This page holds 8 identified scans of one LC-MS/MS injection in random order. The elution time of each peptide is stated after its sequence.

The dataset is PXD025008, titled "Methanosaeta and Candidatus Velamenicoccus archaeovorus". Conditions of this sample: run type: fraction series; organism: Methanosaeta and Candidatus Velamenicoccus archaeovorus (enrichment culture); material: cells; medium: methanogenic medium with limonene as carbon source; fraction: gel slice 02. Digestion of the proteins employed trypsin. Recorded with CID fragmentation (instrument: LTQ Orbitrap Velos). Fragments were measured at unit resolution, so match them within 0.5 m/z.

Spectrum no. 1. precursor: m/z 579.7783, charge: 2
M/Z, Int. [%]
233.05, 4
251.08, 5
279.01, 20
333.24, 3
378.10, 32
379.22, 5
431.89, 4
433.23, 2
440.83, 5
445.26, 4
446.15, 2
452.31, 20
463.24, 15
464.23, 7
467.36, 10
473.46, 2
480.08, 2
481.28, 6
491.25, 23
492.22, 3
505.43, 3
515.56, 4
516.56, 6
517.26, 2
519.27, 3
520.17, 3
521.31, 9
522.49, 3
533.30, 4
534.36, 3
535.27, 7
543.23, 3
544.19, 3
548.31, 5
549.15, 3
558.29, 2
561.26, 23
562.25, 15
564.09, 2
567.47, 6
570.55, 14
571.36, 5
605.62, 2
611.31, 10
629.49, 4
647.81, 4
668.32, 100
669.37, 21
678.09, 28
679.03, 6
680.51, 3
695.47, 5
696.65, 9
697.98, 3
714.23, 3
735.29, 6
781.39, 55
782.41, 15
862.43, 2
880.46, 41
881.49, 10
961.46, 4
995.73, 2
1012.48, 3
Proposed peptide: YDVIGFMADK
Conf.: confident, 99%
Lower-ranked matches: n/a
Explained peaks:
* 251.08 = a2+
* 279.01 = b2+
* 333.24 = y3+
* 378.10 = b3+
* 379.22 = b3+ iso1
* 463.24 = a4+
* 464.23 = y4+
* 491.25 = b4+
* 492.22 = b4+ iso1
* 548.31 = b5+
* 570.55 = p-H2O++
* 611.31 = y5+
* 668.32 = y6+
* 669.37 = y6+ iso1
* 695.47 = b6+
* 781.39 = y7+
* 782.41 = y7+ iso1
* 862.43 = y8-H2O+
* 880.46 = y8+
* 881.49 = y8+ iso1
* 1012.48 = b9+
Recorded at 58.0 min

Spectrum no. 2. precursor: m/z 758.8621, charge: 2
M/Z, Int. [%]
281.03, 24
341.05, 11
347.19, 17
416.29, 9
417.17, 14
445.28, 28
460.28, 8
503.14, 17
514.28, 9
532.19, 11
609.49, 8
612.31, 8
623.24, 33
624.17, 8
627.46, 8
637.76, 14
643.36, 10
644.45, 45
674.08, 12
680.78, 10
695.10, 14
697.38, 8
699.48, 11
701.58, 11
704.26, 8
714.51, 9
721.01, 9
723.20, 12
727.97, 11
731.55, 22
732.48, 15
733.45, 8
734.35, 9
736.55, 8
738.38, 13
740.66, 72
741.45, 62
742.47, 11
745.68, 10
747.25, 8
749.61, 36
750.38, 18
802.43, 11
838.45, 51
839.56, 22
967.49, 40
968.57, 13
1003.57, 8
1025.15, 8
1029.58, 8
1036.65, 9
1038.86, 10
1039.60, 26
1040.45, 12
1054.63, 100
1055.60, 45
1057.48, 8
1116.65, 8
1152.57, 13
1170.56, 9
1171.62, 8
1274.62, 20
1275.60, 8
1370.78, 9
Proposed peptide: ELGYSESQYIEAK
Conf.: confident, 99%
Lower-ranked matches: n/a
Explained peaks:
* 347.19 = y3+
* 445.28 = b4-H2O+
* 460.28 = y4+
* 532.19 = b5-H2O+
* 609.49 = y10++
* 623.24 = y5+
* 624.17 = y5+ iso1
* 637.76 = y11++
* 734.35 = y6-NH3+
* 738.38 = a7+
* 749.61 = p-H2O++
* 838.45 = y7+
* 839.56 = y7+ iso1
* 967.49 = y8+
* 968.57 = y8+ iso1
* 1054.63 = y9+
* 1055.60 = y9+ iso1
* 1057.48 = b9+
* 1152.57 = b10-H2O+
* 1170.56 = b10+
* 1171.62 = b10+ iso1
* 1274.62 = y11+
* 1275.60 = y11+ iso1
Recorded at 39.8 min

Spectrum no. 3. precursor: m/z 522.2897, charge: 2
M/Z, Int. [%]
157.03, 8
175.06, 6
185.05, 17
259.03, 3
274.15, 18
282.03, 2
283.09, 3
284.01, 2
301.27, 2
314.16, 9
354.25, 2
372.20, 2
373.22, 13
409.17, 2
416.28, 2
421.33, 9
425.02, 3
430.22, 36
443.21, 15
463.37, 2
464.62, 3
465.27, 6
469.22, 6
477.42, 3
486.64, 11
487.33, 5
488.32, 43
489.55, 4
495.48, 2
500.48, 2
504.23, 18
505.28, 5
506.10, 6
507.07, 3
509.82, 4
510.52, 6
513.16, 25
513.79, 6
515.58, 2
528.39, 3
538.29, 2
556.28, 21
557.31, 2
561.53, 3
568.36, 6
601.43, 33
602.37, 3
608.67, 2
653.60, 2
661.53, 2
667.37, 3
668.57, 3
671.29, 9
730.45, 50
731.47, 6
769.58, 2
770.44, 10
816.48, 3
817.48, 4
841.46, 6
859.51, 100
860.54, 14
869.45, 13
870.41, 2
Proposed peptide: ALEELDVVR
Conf.: confident, 99%
Lower-ranked matches: n/a
Explained peaks:
* 157.03 = a2+ or y1-H2O+
* 175.06 = y1+
* 185.05 = b2+
* 274.15 = y2+
* 301.27 = y5++
* 314.16 = b3+
* 373.22 = y3+
* 421.33 = y7-H2O++
* 430.22 = y7++
* 443.21 = b4+
* 486.64 = y8++
* 488.32 = y4+
* 513.16 = p-H2O++
* 538.29 = b5-H2O+
* 556.28 = b5+
* 557.31 = b5+ iso1
* 601.43 = y5+
* 602.37 = y5+ iso1
* 671.29 = b6+
* 730.45 = y6+
* 731.47 = y6+ iso1
* 770.44 = b7+
* 859.51 = y7+
* 860.54 = y7+ iso1
* 869.45 = b8+
* 870.41 = b8+ iso1
Recorded at 43.4 min

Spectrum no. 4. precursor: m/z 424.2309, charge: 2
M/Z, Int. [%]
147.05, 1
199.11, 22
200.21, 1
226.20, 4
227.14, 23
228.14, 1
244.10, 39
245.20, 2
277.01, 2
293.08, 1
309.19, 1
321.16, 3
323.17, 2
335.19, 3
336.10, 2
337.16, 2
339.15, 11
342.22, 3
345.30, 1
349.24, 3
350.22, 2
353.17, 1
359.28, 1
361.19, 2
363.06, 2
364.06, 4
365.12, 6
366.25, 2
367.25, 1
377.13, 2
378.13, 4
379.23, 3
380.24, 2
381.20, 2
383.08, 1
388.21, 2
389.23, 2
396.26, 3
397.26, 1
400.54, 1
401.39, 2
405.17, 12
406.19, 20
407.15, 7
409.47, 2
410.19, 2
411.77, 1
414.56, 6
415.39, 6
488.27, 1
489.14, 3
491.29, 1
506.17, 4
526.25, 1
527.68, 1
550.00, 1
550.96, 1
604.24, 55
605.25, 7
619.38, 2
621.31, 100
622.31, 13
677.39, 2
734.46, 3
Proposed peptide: LIDFDPK
Conf.: confident, 99%
Lower-ranked matches: n/a
Explained peaks:
* 199.11 = a2+
* 226.20 = y2-H2O+
* 227.14 = b2+
* 244.10 = y2+
* 506.17 = y4+
* 604.24 = b5+
* 605.25 = b5+ iso1
* 621.31 = y5+
* 622.31 = y5+ iso1
* 734.46 = y6+
Recorded at 39.8 min

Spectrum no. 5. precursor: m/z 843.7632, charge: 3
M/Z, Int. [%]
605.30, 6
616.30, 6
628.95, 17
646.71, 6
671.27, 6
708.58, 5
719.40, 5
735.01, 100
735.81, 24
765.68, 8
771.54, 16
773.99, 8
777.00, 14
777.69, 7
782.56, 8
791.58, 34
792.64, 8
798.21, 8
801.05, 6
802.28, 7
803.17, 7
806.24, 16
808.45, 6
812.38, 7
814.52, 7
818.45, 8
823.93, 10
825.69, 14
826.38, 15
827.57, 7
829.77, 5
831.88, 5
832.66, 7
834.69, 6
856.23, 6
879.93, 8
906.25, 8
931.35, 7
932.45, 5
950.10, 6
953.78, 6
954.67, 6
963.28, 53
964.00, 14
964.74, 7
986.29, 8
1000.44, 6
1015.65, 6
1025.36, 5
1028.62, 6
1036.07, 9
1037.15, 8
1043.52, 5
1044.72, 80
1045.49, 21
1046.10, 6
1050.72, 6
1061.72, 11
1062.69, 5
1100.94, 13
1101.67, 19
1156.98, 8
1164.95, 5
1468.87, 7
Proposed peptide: ISQLYNTQIPDGMHIFGELPAGK
Conf.: confident, 99%
Lower-ranked matches: n/a
Explained peaks:
* 605.30 = b5+
* 628.95 = y12++
* 671.27 = y7+
* 719.40 = b6+
* 735.01 = y14++
* 782.56 = y15-H2O++
* 791.58 = y15++
* 806.24 = y22+++
* 818.45 = y8+
* 906.25 = y17++
* 963.28 = y18++
* 1043.52 = b9-H2O+
* 1044.72 = y19++
* 1061.72 = b9+
* 1062.69 = b9+ iso1
* 1100.94 = y20++
* 1468.87 = y14+
Recorded at 67.3 min

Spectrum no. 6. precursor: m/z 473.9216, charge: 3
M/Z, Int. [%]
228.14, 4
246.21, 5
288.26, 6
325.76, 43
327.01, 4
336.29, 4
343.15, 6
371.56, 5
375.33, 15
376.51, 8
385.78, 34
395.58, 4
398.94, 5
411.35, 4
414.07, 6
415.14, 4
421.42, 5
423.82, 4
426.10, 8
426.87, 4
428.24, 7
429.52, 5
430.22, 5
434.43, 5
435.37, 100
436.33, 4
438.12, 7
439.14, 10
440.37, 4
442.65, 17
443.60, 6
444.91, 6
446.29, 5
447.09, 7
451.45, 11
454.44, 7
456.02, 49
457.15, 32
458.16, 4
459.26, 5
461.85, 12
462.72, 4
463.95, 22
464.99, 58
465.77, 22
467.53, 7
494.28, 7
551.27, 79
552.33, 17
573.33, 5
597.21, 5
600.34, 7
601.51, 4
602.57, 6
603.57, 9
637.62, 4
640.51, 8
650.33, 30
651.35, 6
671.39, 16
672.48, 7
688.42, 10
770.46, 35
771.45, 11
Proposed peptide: TIKGEAAVVGEM[Oxidation]AK
Conf.: confident, 99%
Lower-ranked matches: n/a
Explained peaks:
* 325.76 = y6++
* 343.15 = b3+
* 375.33 = y7++
* 385.78 = b8++
* 435.37 = b9++
* 463.95 = b10++
* 494.28 = y4+
* 551.27 = y5+
* 552.33 = y5+ iso1
* 600.34 = b6+
* 603.57 = y12++
* 650.33 = y6+
* 651.35 = y6+ iso1
* 671.39 = b7+
* 672.48 = b7+ iso1
* 770.46 = b8+
* 771.45 = b8+ iso1
Recorded at 22.3 min

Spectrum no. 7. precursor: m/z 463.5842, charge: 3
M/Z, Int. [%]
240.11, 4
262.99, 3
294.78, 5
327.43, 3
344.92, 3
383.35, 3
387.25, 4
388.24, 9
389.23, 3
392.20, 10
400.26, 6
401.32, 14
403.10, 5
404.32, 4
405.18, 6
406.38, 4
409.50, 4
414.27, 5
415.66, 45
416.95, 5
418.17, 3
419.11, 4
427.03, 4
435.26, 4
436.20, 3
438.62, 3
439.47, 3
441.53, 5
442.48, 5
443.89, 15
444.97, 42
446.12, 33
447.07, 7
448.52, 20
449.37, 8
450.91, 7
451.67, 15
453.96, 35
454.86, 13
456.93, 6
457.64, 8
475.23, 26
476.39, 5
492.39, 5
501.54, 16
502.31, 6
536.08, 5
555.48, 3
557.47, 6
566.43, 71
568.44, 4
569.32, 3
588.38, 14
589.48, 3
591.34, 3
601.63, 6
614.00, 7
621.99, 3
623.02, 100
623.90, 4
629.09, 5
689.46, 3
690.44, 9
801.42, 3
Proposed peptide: GSLEREELSGAIK
Conf.: confident, 99%
Lower-ranked matches: n/a
Explained peaks:
* 387.25 = b4+
* 388.24 = y4+
* 389.23 = y4+ iso1
* 392.20 = b7-H2O++
* 401.32 = b7++
* 415.66 = y11+++
* 444.97 = y12+++
* 475.23 = y5+
* 476.39 = y5+ iso1
* 501.54 = b9++ or y9++
* 566.43 = y10++
* 588.38 = y6+
* 589.48 = y6+ iso1
* 623.02 = y11++
* 801.42 = b7+
Recorded at 30.6 min

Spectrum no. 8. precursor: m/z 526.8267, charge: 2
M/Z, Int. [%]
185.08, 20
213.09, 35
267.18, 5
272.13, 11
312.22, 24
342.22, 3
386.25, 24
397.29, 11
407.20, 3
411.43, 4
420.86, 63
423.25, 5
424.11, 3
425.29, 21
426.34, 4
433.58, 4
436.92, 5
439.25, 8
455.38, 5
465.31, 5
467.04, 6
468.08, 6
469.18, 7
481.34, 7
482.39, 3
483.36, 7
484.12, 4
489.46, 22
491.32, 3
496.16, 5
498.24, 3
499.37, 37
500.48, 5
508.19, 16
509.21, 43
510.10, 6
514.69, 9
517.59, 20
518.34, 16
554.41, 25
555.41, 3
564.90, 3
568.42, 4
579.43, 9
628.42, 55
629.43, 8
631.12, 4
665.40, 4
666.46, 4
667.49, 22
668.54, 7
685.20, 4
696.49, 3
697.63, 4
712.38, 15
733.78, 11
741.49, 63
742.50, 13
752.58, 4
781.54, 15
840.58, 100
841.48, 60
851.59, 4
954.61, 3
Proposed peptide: LVVIEINPR
Conf.: confident, 99%
Lower-ranked matches: n/a
Explained peaks:
* 185.08 = a2+
* 213.09 = b2+
* 272.13 = y2+
* 312.22 = b3+
* 386.25 = y3+
* 420.86 = y7++
* 425.29 = b4+
* 426.34 = b4+ iso1
* 481.34 = y4-H2O+
* 499.37 = y4+
* 500.48 = y4+ iso1
* 554.41 = b5+
* 555.41 = b5+ iso1
* 628.42 = y5+
* 629.43 = y5+ iso1
* 667.49 = b6+
* 668.54 = b6+ iso1
* 741.49 = y6+
* 742.50 = y6+ iso1
* 781.54 = b7+
* 840.58 = y7+
* 841.48 = y7+ iso1
Recorded at 44.5 min